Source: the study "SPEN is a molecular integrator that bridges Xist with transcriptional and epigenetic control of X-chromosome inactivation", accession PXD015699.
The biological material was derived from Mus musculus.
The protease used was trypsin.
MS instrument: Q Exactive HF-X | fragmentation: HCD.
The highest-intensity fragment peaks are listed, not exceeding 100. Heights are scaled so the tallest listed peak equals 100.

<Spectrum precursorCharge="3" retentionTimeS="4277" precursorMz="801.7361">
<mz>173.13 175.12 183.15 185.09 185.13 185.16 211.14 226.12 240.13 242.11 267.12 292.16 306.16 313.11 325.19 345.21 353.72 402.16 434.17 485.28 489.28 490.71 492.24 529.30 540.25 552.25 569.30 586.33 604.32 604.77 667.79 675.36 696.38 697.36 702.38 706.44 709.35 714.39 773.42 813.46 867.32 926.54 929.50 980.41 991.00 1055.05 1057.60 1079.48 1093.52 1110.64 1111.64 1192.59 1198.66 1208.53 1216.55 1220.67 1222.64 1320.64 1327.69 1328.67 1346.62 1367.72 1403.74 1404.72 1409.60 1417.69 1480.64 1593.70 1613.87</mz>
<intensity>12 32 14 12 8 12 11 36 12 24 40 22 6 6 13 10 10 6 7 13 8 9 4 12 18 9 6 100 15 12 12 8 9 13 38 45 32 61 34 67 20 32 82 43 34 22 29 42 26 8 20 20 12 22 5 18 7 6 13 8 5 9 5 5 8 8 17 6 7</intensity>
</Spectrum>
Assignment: MYKEEGLNAFYKGVAPLWMR (prob. 0.99)
PTMs: none; Formula: C112H167N27O28S2; Calculated mass: 2402.1915 Da; Intensity explained: 29%; Cleavages seen: 12 of 19; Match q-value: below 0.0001; Protein: Solute carrier family 25 member 3 (Slc25a3, Q8VEM8); Protein's organism: Mus musculus; Order taken from the database: M1-Y2, E5-A9, G13-V14, P16-L17
Fragment matches: 175.12: y1, 267.12: a2, 306.16: y2, 325.19: GVAP internal, 492.24: y3, 529.30: y9^2, 552.25: b4, 702.38: y5, 773.42: y6, 929.50: y8, 991.00: y17^2, 1055.05: y18^2, 1057.60: y9, 1220.67: y10, 1346.62: b11, 1367.72: y11